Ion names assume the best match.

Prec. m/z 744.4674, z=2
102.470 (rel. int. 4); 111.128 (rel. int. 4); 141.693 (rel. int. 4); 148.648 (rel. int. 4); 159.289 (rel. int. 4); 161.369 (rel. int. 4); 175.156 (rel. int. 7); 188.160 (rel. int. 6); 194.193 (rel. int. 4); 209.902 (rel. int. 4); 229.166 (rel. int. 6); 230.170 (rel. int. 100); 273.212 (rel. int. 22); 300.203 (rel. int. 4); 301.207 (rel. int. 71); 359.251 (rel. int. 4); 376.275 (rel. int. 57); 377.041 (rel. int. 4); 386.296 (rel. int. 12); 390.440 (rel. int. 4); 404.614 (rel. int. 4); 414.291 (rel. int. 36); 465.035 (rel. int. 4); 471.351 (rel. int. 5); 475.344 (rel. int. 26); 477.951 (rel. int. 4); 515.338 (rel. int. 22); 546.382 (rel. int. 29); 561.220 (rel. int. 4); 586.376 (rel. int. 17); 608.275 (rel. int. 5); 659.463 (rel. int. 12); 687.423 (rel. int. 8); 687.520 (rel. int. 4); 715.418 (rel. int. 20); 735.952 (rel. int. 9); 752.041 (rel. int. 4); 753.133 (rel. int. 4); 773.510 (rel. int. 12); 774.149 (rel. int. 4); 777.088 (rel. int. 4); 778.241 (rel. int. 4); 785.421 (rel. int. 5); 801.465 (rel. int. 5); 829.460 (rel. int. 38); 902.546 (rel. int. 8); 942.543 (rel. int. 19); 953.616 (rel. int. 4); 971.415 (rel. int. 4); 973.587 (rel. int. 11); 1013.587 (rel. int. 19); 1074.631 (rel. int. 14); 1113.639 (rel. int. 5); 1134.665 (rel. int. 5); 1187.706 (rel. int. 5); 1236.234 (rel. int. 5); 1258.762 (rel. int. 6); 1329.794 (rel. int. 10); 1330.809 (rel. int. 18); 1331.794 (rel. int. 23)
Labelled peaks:
- 376.275: y1
- 475.344: y2
- 546.382: y3
- 659.463: y4
- 773.510: y5
- 902.546: y6
- 973.587: y7
- 1074.631: y8
- 301.207: b1
- 414.291: b2
- 515.338: b3
- 586.376: b4
- 715.418: b5
- 829.460: b6
- 942.543: b7
- 1013.587: b8
- 359.251: y1-NH3
- 273.212: a1
- 386.296: a2
- 687.423: a5
- 801.465: a6
- 735.952: precursor-NH3^2
- 230.170: cleaved tag
Peptide call: (tmt)-AITAENLAVK(tmt) (prob. 0.99)
Cleavages seen: 9 of 9
Protein match: Acetyl-CoA acyltransferase 2 (ACAA2, A0A5F9C1N1)
Position in protein: 162-171
Measured neutral mass: 1486.920 Da

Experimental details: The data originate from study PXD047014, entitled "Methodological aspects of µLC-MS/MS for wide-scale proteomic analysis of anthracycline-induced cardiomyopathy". Material from Oryctolagus cuniculus was analysed. Recorded for this sample: strain: New Zealand White; material: left ventricular myocardium; tmt channels: daunorubicin-treated and saline control, 3 animals each. enzyme=trypsin. Instrument: Q Exactive; fragmentation: HCD.